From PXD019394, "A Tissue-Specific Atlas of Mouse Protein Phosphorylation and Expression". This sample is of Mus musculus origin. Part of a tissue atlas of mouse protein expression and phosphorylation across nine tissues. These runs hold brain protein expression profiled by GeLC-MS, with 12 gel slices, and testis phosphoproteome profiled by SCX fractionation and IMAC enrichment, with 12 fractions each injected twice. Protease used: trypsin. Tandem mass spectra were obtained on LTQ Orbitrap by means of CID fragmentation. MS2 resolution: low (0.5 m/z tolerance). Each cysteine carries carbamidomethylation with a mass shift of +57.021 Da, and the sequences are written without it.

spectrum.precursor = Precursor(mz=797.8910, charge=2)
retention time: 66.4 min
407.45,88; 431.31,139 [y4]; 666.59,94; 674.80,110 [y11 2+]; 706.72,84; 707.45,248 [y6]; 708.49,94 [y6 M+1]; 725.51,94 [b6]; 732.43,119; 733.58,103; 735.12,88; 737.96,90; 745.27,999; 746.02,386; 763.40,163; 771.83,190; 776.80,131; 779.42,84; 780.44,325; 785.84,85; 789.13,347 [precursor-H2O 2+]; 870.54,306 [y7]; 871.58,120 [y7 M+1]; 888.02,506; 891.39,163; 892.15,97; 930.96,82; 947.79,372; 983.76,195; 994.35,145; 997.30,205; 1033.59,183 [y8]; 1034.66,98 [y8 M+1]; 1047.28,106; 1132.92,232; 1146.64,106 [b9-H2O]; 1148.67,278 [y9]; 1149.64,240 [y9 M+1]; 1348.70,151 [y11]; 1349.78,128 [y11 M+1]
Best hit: VFTVDYYFEGVQK
Assignment confidence: 0.99
Lower-ranked matches: n/a
Chemical formula: C77H107N15O22
Calculated mass: 1593.7715 Da
Error: -2.5 ppm
Matched intensity: 34%
From protein: Copine-7 (Cpne7, Q0VE82)
Location: 74-86